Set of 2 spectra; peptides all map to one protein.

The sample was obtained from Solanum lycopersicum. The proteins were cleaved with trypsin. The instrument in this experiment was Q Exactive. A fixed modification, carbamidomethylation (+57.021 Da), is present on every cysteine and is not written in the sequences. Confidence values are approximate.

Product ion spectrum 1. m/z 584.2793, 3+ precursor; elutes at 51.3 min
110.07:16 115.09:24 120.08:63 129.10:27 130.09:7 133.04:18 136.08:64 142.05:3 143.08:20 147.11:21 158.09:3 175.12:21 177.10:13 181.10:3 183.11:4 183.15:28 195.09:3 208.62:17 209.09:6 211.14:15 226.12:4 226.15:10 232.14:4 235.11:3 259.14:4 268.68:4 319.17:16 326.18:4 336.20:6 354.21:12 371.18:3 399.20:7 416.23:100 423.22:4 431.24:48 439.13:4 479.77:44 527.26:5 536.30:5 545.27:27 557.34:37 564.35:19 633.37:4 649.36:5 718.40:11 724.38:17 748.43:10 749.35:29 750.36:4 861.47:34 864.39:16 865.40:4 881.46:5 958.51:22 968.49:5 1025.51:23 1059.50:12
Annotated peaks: y1 at 175.12, y2 at 232.14, y3 at 319.17, y4 at 416.23, y4^2+ at 208.62, y5 at 545.27, y7 at 749.35, y8 at 864.39, b2 at 226.15, b3 at 354.21, b5 at 564.35, b6 at 724.38, b9 at 1059.50, y1-17 at 158.09, y4-17 at 399.20, y5-18 at 527.26, b3-18 at 336.20, int. PI-28 at 183.15, int. PI at 211.14, int. PQ at 226.12, int. PIC at 371.18, int. CYD at 439.13, immonium F at 120.08, immonium C(cam) at 133.04, immonium Y at 136.08
Possible peptides:
1) KPQPICYDGFEPSGR - 0.99

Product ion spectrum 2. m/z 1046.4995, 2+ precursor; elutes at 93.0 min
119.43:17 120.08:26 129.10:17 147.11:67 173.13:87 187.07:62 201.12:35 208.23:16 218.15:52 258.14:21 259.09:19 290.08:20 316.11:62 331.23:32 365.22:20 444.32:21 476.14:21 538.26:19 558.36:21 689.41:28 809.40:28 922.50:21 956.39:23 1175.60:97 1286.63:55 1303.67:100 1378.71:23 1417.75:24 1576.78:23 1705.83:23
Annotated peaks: y1 at 147.11, y2 at 218.15, y3 at 331.23, y4 at 444.32, y5 at 558.36, y6 at 689.41, y10 at 1175.60, y11 at 1303.67, y13 at 1576.78, y14 at 1705.83, b2 at 201.12, b3 at 258.14, y1-18 at 129.10, y11-17 at 1286.63, a2 at 173.13, int. GE at 187.07, int. EE at 259.09, int. EC at 290.08, int. GEE at 316.11, int. GEEC at 476.14
Possible peptides:
1) SIGEECIQEDELMNLLAK - 0.99

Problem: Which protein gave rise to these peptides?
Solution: tyrosine--tRNA ligase (LOC101247470, A0A3Q7EUN1).

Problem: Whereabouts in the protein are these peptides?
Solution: SIGEECIQEDELMNLLAK (54-71), KPQPICYDGFEPSGR (72-86).

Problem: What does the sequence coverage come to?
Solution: 8%, that is 33 of 393 residues.